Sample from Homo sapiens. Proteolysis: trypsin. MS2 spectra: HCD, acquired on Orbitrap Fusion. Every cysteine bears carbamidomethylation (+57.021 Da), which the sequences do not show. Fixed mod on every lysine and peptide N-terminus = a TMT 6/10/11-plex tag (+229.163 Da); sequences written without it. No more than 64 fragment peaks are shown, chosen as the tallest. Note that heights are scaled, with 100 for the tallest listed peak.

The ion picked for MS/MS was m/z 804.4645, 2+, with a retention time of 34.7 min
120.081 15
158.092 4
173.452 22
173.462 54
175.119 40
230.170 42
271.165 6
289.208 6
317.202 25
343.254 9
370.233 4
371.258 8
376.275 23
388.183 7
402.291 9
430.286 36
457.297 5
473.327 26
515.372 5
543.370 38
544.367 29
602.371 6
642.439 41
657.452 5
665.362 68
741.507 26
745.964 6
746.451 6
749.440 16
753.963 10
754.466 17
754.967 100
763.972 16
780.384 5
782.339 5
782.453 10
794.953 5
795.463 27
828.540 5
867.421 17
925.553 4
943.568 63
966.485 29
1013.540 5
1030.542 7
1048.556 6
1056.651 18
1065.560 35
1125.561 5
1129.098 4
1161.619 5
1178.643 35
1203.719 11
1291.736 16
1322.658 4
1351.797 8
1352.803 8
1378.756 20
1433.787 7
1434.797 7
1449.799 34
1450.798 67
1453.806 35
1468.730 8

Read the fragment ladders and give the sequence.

The precursor m/z of 804.4645 at charge 2+ translates to a neutral mass of 1606.914 Da.

Reading from the C-terminal end, the y series starts at water plus a proton (19.018):
y1 175.119: +156.101 = R
y? 665.362: +490.243 = an unresolved gap
y? 780.384: +115.022 = D
y? 867.421: +87.037 = S
y? 966.485: +99.064 = V
y? 1065.560: +99.075 = V
y? 1178.643: +113.083 = L/I
y? 1291.736: +113.093 = L/I
From the final y ion to the whole peptide (MH+): 316.19 = S with the terminal +229.16

b series, reading in from the N-terminus, initial value a proton (1.007):
b1 317.202: +316.195 = S with the terminal +229.16
b2 430.286: +113.084 = L/I
b3 543.370: +113.084 = L/I
b4 642.439: +99.069 = V
b5 741.507: +99.068 = V
b6 828.540: +87.033 = S
b7 943.568: +115.028 = D
b8 1056.651: +113.083 = L/I
b9 1203.719: +147.068 = F
How far from the last b ion to MH+ minus water? 386.19 = an unresolved gap

The complement of y 175.119 lies 230.09 from b 1203.719: possibly E + T, or M + V

What the steps support is SLLVVSDLF<230.09>R; they leave the rest open. Mass does not tell L from I, so L stands for either.

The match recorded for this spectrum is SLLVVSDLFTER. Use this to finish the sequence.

Gap 230.09 -> TE (230.090)
Total: 1606.913 Da calculated, 1606.914 Da from the precursor.

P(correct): 0.99
Identified fragments:
120.081 imm F
158.092 y1-NH3
175.119 y1
230.170 cleaved tag
289.208 a1
317.202 b1
388.183 y3-NH3
402.291 a2
430.286 b2
515.372 a3
543.370 b3
642.439 b4
665.362 y5
741.507 b5
780.384 y6
795.463 parent-H2O++
828.540 b6
867.421 y7
925.553 b7-H2O
943.568 b7
966.485 y8
1056.651 b8
1065.560 y9
1161.619 y10-NH3
1178.643 y10
1203.719 b9
1291.736 y11